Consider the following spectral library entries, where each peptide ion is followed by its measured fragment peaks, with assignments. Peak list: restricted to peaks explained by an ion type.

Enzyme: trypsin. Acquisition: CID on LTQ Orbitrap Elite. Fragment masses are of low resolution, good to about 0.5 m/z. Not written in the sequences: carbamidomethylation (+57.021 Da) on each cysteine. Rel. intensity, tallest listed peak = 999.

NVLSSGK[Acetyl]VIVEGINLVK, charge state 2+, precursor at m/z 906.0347
327.18	110	b3
473.24	297	y4 or a5
643.47	788	y6
644.45	145	y6 13C
728.37	206	b7
772.53	999	y7
773.53	369	y7 13C
799.74	565	y15(2+)
827.46	361	b8
828.52	143	b8 13C
871.45	853	y8
872.48	290	y8 13C
923.51	190	b9-NH3
940.65	738	b9
941.49	183	b9 13C
984.58	557	y9
985.64	337	y9 13C
1022.59	182	b10-NH3
1039.51	443	b10
1040.62	235	b10 13C
1083.73	553	y10
1084.64	233	y10 13C
1150.63	415	b11-H2O
1168.61	365	b11
1169.67	169	b11 13C
1310.87	203	y12
1320.78	114	b13-H2O
1338.76	248	b13
1339.89	210	b13 13C
1397.94	127	y13
1484.91	280	y14
1485.87	212	y14 13C
1664.97	201	b16
1665.97	135	b16 13C
Estimated confidence: 0.99

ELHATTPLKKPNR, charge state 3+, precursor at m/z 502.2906
175.10	31	y1
362.23	190	b3-H2O
363.25	35	b3-H2O 13C
380.25	58	b3
386.25	314	y3
387.26	79	y3 13C
421.94	999	y11(3+)
427.00	113	y7(2+)
433.36	114	b4-H2O
451.37	32	b4
459.65	109	y12(3+)
514.33	94	y4
515.40	32	y4 13C
528.03	210	y9(2+)
552.34	88	b5
563.48	540	y10(2+)
631.78	118	y11(2+)
642.55	42	y5
Estimated confidence: 0.99

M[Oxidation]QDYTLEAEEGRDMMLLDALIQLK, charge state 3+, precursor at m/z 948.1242
391.23	123	b3
501.51	239	y4
614.49	85	y5
685.62	340	y6
686.67	107	y6 13C
800.60	552	y7
801.58	218	y7 13C
873.81	256	y15(2+)
909.14	352	b15(2+)
913.69	579	y8
914.68	411	y8 13C
965.66	150	b16(2+)
973.56	340	y17(2+)
1026.88	261	y9
1027.84	186	y9 13C
1038.31	503	y18(2+)
1079.79	182	b18(2+)
1095.04	546	y19(2+)
1115.37	109	b19(2+)
1145.46	796	y20(2+)
1157.79	247	y10
1158.84	110	y10 13C
1172.00	363	b20(2+)
1226.92	714	y21(2+)
1284.47	999	y22(2+)
1292.53	151	b22(2+)
Estimated confidence: 0.99